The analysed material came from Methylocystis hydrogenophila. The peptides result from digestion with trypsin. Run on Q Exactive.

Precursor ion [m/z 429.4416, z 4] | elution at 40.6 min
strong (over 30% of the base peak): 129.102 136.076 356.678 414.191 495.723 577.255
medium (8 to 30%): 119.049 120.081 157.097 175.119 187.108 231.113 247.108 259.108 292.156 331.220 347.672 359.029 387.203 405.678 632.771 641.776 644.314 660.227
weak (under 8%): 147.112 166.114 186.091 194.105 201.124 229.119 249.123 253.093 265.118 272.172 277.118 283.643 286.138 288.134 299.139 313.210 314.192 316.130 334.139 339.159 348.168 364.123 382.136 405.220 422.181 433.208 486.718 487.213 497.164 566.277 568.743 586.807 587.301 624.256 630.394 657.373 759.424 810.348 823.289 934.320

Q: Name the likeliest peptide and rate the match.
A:
#1 EFGVEYYDEHDRR (confidence 0.99)

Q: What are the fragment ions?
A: 120.081 F immonium, 129.102 internal GV-CO, 136.076 Y immonium, 157.097 internal GV, 166.114 y2++, 175.119 y1, 201.124 internal VE-CO, 229.119 internal VE, 249.123 a2, 253.093 internal HD, 259.108 b2-H2O, 277.118 b2, 283.643 y4-NH3++, 286.138 internal GVE, 292.156 y4++, 313.210 y2-H2O, 314.192 y2-NH3, 316.130 b3-H2O, 331.220 y2, 334.139 b3, 347.672 y5-H2O++, 348.168 y5-NH3++, 356.678 y5++, 364.123 internal DEH-H2O, 382.136 internal DEH, 405.678 y6-NH3++, 414.191 y6++, 433.208 b4, 486.718 y7-H2O++, 487.213 y7-NH3++, 495.723 y7++, 497.164 internal DEHD, 566.277 y4-NH3, 568.743 y8-NH3++, 577.255 y8++, 632.771 y9-H2O++, 641.776 y9++, 810.348 y6-NH3

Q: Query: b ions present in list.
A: b2, b3 and b4.

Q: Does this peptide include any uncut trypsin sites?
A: Cleavage was missed after R12, for a total of 1.